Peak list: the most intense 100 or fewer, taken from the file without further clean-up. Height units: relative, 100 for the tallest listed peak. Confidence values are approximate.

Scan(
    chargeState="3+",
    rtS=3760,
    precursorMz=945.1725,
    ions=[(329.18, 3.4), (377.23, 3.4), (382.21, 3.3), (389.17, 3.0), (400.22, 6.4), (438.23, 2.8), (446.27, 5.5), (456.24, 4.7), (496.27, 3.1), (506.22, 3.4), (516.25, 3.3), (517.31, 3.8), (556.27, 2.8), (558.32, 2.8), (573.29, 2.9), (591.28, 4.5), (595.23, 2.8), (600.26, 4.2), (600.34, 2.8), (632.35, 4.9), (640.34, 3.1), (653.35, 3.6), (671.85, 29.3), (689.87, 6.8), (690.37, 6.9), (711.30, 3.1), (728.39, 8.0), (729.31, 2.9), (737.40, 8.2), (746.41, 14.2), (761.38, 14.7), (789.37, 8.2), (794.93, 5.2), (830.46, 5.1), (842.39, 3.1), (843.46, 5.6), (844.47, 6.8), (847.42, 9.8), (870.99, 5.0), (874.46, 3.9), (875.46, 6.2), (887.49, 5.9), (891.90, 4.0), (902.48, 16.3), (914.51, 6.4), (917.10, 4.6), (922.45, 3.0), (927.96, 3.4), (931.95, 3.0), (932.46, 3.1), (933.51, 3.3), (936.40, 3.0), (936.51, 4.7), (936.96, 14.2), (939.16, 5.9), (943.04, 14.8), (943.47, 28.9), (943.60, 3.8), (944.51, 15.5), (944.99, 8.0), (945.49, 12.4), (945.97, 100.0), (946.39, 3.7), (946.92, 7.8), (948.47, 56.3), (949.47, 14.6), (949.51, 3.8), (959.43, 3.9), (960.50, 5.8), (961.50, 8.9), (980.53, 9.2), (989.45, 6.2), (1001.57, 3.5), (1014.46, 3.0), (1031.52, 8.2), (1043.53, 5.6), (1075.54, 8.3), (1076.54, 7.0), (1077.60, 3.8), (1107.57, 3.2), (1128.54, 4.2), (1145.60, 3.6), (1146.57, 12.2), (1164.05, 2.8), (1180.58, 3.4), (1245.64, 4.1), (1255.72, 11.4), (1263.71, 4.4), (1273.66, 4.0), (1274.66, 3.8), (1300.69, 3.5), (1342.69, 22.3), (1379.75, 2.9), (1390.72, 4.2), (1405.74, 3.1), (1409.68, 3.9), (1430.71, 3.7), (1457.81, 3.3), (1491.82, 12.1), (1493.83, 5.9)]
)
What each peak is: y4 at 446.27, y5 at 517.31, y7 at 761.38, y8 at 874.46, y9 at 961.50, y10 at 1075.54, y11 at 1146.57, y12 at 1245.64, y13 at 1342.69, y13^2+ at 671.85, b7 at 728.39, b10 at 1077.60, b12 at 1263.71, b12^2+ at 632.35, b13^2+ at 689.87, b14 at 1491.82, b14^2+ at 746.41, b15^2+ at 794.93, b16^2+ at 844.47, b19^2+ at 980.53, b25^2+ at 1273.66, b14-H2O^2+ at 737.40, b17-H2O^2+ at 870.99, precursor-H2O^3+ at 939.16, internal PVAN at 382.21, b13^2+ M+1 at 690.37, y10 M+1 at 1076.54
Peptide matches:
#1 VLSNSNLHLVSVDLPVANSLEDATGLR [99%]
Chemical formula: C122H205N35O42
Calculated monoisotopic mass: 2832.4981 Da
Explained intensity: 29%
Cleavages seen: 14 of 26
Precursor neutral mass: 2832.496 Da
Order not fixed by the main ion series: V1-L7, H8-V10, S11-V12, E21-D22, T24-G25, L26-R27

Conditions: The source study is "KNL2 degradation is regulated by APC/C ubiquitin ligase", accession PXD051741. Sample organism: Arabidopsis thaliana. Conditions of this sample: extract: IgG bead affinity purification, in-gel tryptic digest. The protease used was trypsin. Which instrument? maXis.